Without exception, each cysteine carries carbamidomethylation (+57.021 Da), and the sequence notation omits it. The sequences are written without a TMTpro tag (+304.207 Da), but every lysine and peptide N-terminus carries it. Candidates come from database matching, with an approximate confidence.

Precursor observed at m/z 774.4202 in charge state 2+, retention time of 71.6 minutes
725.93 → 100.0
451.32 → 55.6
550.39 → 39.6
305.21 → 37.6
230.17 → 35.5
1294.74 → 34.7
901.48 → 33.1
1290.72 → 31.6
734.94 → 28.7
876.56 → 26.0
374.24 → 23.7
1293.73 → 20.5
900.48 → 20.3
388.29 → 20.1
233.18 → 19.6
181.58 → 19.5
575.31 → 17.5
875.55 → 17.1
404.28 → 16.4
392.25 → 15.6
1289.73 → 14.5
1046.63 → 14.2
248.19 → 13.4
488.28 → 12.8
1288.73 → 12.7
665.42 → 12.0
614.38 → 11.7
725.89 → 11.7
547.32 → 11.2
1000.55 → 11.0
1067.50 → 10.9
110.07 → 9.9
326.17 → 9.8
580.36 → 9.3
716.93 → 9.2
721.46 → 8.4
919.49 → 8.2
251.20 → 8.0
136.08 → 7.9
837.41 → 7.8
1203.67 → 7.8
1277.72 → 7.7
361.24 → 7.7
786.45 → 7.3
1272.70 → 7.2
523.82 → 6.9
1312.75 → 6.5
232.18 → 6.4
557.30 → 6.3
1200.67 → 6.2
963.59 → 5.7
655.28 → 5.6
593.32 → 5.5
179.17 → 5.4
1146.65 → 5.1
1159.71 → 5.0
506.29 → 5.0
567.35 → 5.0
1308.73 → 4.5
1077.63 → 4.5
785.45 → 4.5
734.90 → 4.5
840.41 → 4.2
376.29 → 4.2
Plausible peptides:
1) SNS[Phospho]PLDVK [98%]
Formula: C52[13C]14H113N12[15N]4O23P
Mass error: +0.3 ppm
Intensity explained: 26%
Cleavages seen: 6 of 7
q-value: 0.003
From protein: Succinate dehydrogenase subunit 4, putative (PF3D7_1010300, Q8IJU2)
Location: 104-111
Species: Plasmodium falciparum
Measured neutral mass: 1546.826 Da
Order not fixed by the main ion series: P4-L5
Fragment annotation: {"305.21": "intact tag", "326.17": "int. PLD", "392.25": "b1", "451.32": "y1", "488.28": "b2-H2O", "506.29": "b2", "550.39": "y2", "575.31": "b3-H3PO4", "655.28": "b3-H2O", "665.42": "y3", "785.45": "b5-H3PO4", "875.55": "y5", "900.48": "b6-H3PO4"}

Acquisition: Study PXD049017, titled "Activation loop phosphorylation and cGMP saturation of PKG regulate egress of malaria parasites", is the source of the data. The sample analysed here came from Plasmodium falciparum 3D7. Recorded for this sample: strain: 3D7; material: schizonts; treatment: compound 2 for 2 h then washout for 15 min; extract: phosphopeptides (SMOAC TiO2 and Fe-NTA), high pH reversed-phase fraction; tmt mix: PKG-GFP control, pkg T695A and pkg T695E lines (rapamycin treated), 3 biological x 2 technical replicates; fraction: 4. Cleaved with trypsin. Acquired on Orbitrap Eclipse with HCD.